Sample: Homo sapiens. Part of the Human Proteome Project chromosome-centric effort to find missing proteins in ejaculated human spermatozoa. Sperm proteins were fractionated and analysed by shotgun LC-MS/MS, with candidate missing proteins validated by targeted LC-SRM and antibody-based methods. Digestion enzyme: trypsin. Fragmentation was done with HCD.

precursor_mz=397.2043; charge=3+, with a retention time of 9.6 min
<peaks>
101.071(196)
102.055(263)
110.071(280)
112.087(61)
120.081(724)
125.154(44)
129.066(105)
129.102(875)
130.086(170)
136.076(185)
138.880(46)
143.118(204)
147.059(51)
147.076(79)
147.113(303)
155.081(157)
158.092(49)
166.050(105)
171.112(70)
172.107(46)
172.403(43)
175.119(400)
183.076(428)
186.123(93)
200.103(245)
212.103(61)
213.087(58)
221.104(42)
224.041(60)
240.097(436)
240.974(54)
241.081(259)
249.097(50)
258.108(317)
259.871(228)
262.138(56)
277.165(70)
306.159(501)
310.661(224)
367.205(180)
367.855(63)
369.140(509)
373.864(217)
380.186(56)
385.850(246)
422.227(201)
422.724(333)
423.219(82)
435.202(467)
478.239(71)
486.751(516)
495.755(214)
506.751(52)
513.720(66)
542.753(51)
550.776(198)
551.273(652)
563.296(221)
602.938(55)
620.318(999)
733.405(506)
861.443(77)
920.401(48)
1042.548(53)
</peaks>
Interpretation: AQEQLGKEMR
Confidence: 99%
Modified residues: none; Molecular formula: C48H84N16O17S; Monoisotopic mass: 1188.5921 Da; Error: -0.9 ppm; Intensity explained: 58%; Backbone bonds with an ion: 7 of 9; From protein: DPY30 domain-containing protein 1 (DYDC1, Q8WWB3); Location: 108-117; Order taken from the database: A1-Q2, E3-Q4
Fragment assignments: 175.119 (y(1)), 306.159 (y(2)), 435.202 (y(3)), 563.296 (y(4)), 620.318 (y(5)), 310.661 (y(5)++), 733.405 (y(6)), 367.205 (y(6)++), 495.755 (y(8)++), 200.103 (b(2)), 158.092 (y(1)-NH3), 422.227 (y(7)-H2O++), 422.724 (y(7)-NH3++), 486.751 (y(8)-H2O++), 550.776 (y(9)-H2O++), 551.273 (y(9)-NH3++), 183.076 (b(2)-NH3), 172.107 (a(2)), 143.118 (internal-LG-CO), 171.112 (internal-LG), 186.123 (internal-GK), 240.097 (internal-QE-H2O), 258.108 (internal-QE), 101.071 (Q immonium), 102.055 (E immonium), 112.087 (R-NH3 immonium)